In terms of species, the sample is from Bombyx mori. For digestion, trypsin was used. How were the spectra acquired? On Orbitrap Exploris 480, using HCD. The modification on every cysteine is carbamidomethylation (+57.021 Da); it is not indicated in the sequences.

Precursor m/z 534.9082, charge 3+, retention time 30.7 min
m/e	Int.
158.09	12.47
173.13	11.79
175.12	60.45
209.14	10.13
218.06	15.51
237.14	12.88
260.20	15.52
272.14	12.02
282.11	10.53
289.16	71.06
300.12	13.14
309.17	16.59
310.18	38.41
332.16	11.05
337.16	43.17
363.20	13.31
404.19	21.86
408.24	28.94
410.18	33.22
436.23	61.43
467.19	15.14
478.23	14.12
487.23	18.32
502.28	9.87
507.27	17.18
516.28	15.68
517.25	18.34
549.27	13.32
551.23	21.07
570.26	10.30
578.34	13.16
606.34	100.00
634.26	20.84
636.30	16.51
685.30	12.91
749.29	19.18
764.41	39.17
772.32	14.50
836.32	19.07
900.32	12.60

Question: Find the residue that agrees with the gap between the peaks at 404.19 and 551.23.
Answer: Peak-to-peak difference 147.04; matches methionine (M) with oxidation, residue mass 147.04.

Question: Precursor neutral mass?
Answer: 1601.703 Da, the result of (m/z minus 1.00728) times 3.

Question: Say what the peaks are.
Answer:
158.09: y1-NH3
175.12: y1
209.14: internal HV-CO
237.14: internal HV
272.14: y2-NH3
282.11: internal PSD-H2O
289.16: y2
300.12: internal PSD
309.17: a4
337.16: b4
404.19: y3
408.24: a5
436.23: b5
487.23: y4-CH4SO
551.23: y4
578.34: a7
606.34: b7
634.26: y5-CH4SO
749.29: y6-CH4SO
836.32: y7-CH4SO
900.32: y7

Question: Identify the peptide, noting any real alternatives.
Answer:
1) AGAHVVAPSDM[+15.9949]M[+15.9949]DNR, probability 99%

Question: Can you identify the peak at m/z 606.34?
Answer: m/z 606.34 corresponds to b7, i.e. the first 7 residues (AGAHVVA), charge 1+.

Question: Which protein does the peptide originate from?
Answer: Delta-aminolevulinic acid dehydratase (692373, A0A8R2G9E3), residues 165 to 179; it is shared, with other genes numbering 1.

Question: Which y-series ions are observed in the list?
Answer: y1, y2, y3, y4 and y7.

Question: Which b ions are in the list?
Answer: b4, b5 and b7.